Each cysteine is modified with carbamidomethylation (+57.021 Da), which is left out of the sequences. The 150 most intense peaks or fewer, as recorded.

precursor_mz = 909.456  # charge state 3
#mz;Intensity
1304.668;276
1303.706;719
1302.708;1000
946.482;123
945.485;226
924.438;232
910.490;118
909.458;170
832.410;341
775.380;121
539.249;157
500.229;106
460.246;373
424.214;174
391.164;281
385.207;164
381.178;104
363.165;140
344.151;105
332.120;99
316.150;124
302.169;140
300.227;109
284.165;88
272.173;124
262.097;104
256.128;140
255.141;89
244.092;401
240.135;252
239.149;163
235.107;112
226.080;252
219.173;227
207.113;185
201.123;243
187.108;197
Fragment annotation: y2 (272.173) | y4 (460.246) | y7 (775.380) | y8 (832.410) | y9 (945.485) | y12 (1302.708) | b3 (262.097) | b9 (924.438) | y2-NH3 (255.141) | b3-H2O (244.092) | b4-H2O (391.164) | int IS (201.123) | int SF-CO (207.113) | int SF (235.107) | int SID (316.150) | y9 isotope (946.482) | y12 isotope (1303.706)
Possible peptides:
1) SSSFISSIDDEQKPLFLGTVDSTPR, strong
Elemental formula: C119H188N30O43
Calculated monoisotopic mass: 2725.3447 Da
Bonds covered: 8 of 24
From protein: Voltage-gated inwardly rectifying potassium channel KCNH7 (Kcnh7, Q9ER47)
Species: Mus musculus
Residues the ladder does not order: F4-D9, D10-K13, P14-F16, T19-D21, S22-T23, P24-R25

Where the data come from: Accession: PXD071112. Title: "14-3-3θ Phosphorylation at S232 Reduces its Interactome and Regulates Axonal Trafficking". Derived from Mus musculus. Sample conditions: material: cerebral cortex; genotype: 14-3-3θ S232A knock-in; sex: female; time: 3 months of age; extract: anti-14-3-3θ immunoprecipitation. Digestion was done with trypsin. MS instrument: LTQ Orbitrap Velos | fragmentation: HCD.